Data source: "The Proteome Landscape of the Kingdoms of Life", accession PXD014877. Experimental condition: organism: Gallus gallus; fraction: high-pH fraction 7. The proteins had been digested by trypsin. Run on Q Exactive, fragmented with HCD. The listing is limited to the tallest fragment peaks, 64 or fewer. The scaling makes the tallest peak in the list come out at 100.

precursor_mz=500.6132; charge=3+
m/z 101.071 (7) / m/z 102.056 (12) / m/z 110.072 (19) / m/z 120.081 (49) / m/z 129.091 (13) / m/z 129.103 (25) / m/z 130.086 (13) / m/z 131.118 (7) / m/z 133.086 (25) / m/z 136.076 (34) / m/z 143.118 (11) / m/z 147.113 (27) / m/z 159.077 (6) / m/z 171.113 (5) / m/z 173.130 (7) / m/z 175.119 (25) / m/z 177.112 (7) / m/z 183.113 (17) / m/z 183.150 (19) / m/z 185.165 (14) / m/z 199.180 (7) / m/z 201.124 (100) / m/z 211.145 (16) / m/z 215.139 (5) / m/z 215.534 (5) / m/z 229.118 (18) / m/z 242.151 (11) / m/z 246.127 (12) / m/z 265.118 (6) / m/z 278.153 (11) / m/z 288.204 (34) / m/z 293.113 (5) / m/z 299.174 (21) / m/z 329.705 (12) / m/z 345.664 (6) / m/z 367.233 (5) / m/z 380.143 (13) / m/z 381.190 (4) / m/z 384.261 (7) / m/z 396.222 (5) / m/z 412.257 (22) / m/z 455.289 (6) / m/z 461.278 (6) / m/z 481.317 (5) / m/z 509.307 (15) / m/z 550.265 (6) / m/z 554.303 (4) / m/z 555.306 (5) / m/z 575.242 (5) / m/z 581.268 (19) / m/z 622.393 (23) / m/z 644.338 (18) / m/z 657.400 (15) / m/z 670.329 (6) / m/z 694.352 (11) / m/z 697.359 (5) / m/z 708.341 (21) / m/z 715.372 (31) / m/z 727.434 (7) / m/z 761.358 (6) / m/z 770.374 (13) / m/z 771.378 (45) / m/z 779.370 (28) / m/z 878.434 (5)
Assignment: LQGLPIVAGTM(ox)DIR
How sure: high
Runners-up: none close
Elemental formula: C65H114N18O20S; Precursor mass error: +0.0 ppm; Intensity explained: 30%; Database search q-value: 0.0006; Order not shown by the fragments: L1-Q2, G9-T10, M11-D12
Peak assignments:
m/z 101.071 (7) [Q immonium] / m/z 102.056 (12) [none] / m/z 110.072 (19) [none] / m/z 120.081 (49) [none] / m/z 129.091 (13) [none] / m/z 129.103 (25) [none] / m/z 130.086 (13) [none] / m/z 131.118 (7) [none] / m/z 133.086 (25) [none] / m/z 136.076 (34) [none] / m/z 143.118 (11) [none] / m/z 147.113 (27) [none] / m/z 159.077 (6) [none] / m/z 171.113 (5) [none] / m/z 173.130 (7) [none] / m/z 175.119 (25) [y1] / m/z 177.112 (7) [none] / m/z 183.113 (17) [none] / m/z 183.150 (19) [none] / m/z 185.165 (14) [none] / m/z 199.180 (7) [none] / m/z 201.124 (100) [none] / m/z 211.145 (16) [none] / m/z 215.139 (5) [none] / m/z 215.534 (5) [none] / m/z 229.118 (18) [none] / m/z 242.151 (11) [b2] / m/z 246.127 (12) [none] / m/z 265.118 (6) [none] / m/z 278.153 (11) [none] / m/z 288.204 (34) [y2] / m/z 293.113 (5) [none] / m/z 299.174 (21) [b3] / m/z 329.705 (12) [none] / m/z 345.664 (6) [y6-H2O++] / m/z 367.233 (5) [none] / m/z 380.143 (13) [none] / m/z 381.190 (4) [y7-H2O++] / m/z 384.261 (7) [a4] / m/z 396.222 (5) [none] / m/z 412.257 (22) [b4] / m/z 455.289 (6) [none] / m/z 461.278 (6) [none] / m/z 481.317 (5) [a5] / m/z 509.307 (15) [b5] / m/z 550.265 (6) [y4] / m/z 554.303 (4) [none] / m/z 555.306 (5) [none] / m/z 575.242 (5) [none] / m/z 581.268 (19) [none] / m/z 622.393 (23) [b6] / m/z 644.338 (18) [y6-CH4SO] / m/z 657.400 (15) [none] / m/z 670.329 (6) [none] / m/z 694.352 (11) [none] / m/z 697.359 (5) [none] / m/z 708.341 (21) [y6] / m/z 715.372 (31) [y7-CH4SO] / m/z 727.434 (7) [none] / m/z 761.358 (6) [y7-H2O] / m/z 770.374 (13) [none] / m/z 771.378 (45) [none] / m/z 779.370 (28) [y7] / m/z 878.434 (5) [y8]